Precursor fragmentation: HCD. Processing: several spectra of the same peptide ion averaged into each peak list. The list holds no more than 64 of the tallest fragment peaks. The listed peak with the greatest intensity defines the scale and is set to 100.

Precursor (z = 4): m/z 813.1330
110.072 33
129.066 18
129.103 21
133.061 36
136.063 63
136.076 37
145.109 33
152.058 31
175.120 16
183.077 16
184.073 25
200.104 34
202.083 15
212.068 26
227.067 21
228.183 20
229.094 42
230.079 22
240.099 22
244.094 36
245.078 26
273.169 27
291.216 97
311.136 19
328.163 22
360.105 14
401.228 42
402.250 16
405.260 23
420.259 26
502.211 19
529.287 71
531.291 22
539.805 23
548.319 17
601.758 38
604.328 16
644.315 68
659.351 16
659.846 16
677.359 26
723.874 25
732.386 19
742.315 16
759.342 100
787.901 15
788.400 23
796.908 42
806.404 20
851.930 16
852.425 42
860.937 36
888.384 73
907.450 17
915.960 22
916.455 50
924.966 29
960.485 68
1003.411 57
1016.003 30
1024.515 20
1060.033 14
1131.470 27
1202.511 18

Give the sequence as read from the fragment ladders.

In neutral form, the 4+ precursor at m/z 813.1330 has a mass of 3248.503 Da.

y ladder, starting at 19.018 for water plus a proton, read from the C-terminus:
y1 291.216: +272.198 = K(+144.10)
y2 420.259: +129.043 = E
y3 548.319: +128.060 = Q
y4 677.359: +129.040 = E
y5 806.404: +129.045 = E
The whole peptide (MH+) lies 2443.11 above the last y ion, matching unidentified residues

Reading from the N-terminal end, the b series starts at a proton (1.007):
b1 273.169: +272.162 = Q with the terminal +144.10
b2 401.228: +128.059 = Q
b3 529.287: +128.059 = Q
b4 644.315: +115.028 = D
b5 759.342: +115.027 = D
b6 888.384: +129.042 = E
b7 1003.411: +115.027 = D
b8 1131.470: +128.059 = Q
b9 1202.511: +71.041 = A

Across the two ladders, b 1202.511 to the complement of y 806.404: 1241.60 = unidentified residues

What the steps support is (+144.10)-QQQDDEDQA(1241.60 Da)EEQEK(+144.10); they leave the rest open.

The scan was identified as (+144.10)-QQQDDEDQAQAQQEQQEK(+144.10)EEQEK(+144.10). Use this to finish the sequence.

QAQQEQQEK(+144.10) accounts for the 1241.60 gap (calc. 1241.612).
Whole peptide: calculated 3248.503 Da, measured 3248.503.

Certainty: 99%
Peak identities: tag ion = 145.109 | internal QA = 200.104 | internal DE-H2O = 227.067 | internal QD = 244.094 | internal DE = 245.078 | b1+ = 273.169 | y1+ = 291.216 | internal QAQ = 328.163 | internal DDE = 360.105 | b2+ = 401.228 | y2-H2O+ = 402.250 | y2+ = 420.259 | b3+ = 529.287 | y3-NH3+ = 531.291 | y6++ = 539.805 | y3+ = 548.319 | y7++ = 604.328 | b4+ = 644.315 | y4-H2O+ = 659.351 | y8-NH3++ = 659.846 | y4+ = 677.359 | y9-NH3++ = 723.874 | y9++ = 732.386 | b5-NH3+ = 742.315 | b5+ = 759.342 | y10-H2O++ = 787.901 | y5-H2O+ = 788.400 | y10++ = 796.908 | y5+ = 806.404 | y11-H2O++ = 851.930 | y11-NH3++ = 852.425 | y11++ = 860.937 | b6+ = 888.384 | y12-H2O++ = 915.960 | y12-NH3++ = 916.455 | y12++ = 924.966 | y13++ = 960.485 | b7+ = 1003.411 | y14-NH3++ = 1016.003 | y14++ = 1024.515 | y15++ = 1060.033 | b8+ = 1131.470 | b9+ = 1202.511